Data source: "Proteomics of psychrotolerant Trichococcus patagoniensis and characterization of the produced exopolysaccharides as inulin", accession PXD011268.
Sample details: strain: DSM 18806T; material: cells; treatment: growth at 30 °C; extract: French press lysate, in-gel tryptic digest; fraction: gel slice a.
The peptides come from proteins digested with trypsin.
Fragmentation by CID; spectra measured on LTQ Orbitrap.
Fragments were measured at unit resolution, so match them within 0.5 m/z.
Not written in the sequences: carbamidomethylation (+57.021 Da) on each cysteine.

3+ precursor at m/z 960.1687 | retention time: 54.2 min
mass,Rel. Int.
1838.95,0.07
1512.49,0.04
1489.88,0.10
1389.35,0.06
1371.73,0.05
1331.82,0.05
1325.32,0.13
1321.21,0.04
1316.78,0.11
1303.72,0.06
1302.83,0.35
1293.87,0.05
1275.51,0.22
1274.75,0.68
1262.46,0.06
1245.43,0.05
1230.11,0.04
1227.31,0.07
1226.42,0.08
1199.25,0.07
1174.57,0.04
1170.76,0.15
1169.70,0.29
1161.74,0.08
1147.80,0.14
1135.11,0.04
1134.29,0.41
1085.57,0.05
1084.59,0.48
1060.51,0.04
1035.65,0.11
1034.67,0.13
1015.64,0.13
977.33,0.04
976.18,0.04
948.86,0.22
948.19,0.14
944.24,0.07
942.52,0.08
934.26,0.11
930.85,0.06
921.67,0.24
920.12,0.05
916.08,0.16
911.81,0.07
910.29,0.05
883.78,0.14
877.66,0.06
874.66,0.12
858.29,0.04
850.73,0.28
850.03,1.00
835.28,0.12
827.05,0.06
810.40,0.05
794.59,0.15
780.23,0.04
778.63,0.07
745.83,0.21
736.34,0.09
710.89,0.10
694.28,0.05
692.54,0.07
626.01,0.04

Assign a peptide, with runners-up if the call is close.
DNTPLAVVDDHIVPALDEVGKLYEQK
Confidence in the match: 99%
Next best: nothing close

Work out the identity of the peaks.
{"b7-NH3": 694.28, "y13-H2O++": 736.34, "y13++": 745.83, "y21+++": 780.23, "b8": 810.40, "b16-H2O++": 827.05, "y23+++": 850.03, "y16++": 920.12, "y19++": 1084.59, "y20++": 1134.29, "b22-H2O++": 1147.80, "y21++": 1169.70, "y22++": 1226.42, "y23++": 1274.75, "b24++": 1302.83, "y24++": 1325.32, "b13-H2O": 1371.73, "y13": 1489.88, "y16": 1838.95}

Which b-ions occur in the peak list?
b8 and b24.

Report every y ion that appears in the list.
y13, y16, y19, y20, y21, y22, y23 and y24.

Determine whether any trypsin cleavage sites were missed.
1, located after K21.

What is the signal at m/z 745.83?
The peak at m/z 745.83 is the ion y13++, which here means the last 13 residues (PALDEVGKLYEQK), charge 2+.